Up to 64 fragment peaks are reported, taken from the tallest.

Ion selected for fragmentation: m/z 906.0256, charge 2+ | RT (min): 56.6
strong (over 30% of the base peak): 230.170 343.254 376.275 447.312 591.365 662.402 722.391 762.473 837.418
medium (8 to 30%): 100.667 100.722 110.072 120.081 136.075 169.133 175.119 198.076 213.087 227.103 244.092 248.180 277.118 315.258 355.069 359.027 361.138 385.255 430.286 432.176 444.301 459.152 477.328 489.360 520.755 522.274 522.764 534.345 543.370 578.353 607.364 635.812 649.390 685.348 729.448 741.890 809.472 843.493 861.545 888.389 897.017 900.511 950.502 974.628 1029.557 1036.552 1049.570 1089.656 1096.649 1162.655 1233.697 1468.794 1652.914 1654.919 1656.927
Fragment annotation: imm(Y) (136.075), whole tag (230.170), a1 (315.258), b1 (343.254), y1 (376.275), y2-NH3 (430.286), b2 (444.301), y2 (447.312), y3 (578.353), b3 (607.364), y4 (649.390), b4 (722.391), y5 (762.473), b5 (837.418), y6 (861.545), precursor-H2O^2 (897.017), b6 (950.502), y7 (974.628), b7 (1049.570), y8 (1089.656), b8 (1162.655), b9 (1233.697), y11 (1468.794)
Best match: (+229.16)-LTYDDLVLAMAK(+229.16) [near certain, 99%]
PTMs: a TMT 6/10/11-plex tag on the N-terminus and a TMT 6/10/11-plex tag on K12; Theoretical neutral mass: 1810.0316 Da; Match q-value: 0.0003; Organism: Oceanidesulfovibrio marinus
Probable second peptide in the scan: (+229.16)-TVLWNGPVGAFEYDQFAGGTK(+229.16) [z=3] - y3 (534.345), b3 (543.370), y4 (591.365), y5 (662.402), b4 (729.448), y6 (809.472), b5 (843.493), b6 (900.511)

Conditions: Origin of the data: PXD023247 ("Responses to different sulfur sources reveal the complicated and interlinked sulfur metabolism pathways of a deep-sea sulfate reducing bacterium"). Organism(s): Oceanidesulfovibrio marinus. The protein sample was treated with trypsin for digestion. The instrument in this experiment was Q Exactive Plus; ions were fragmented by HCD.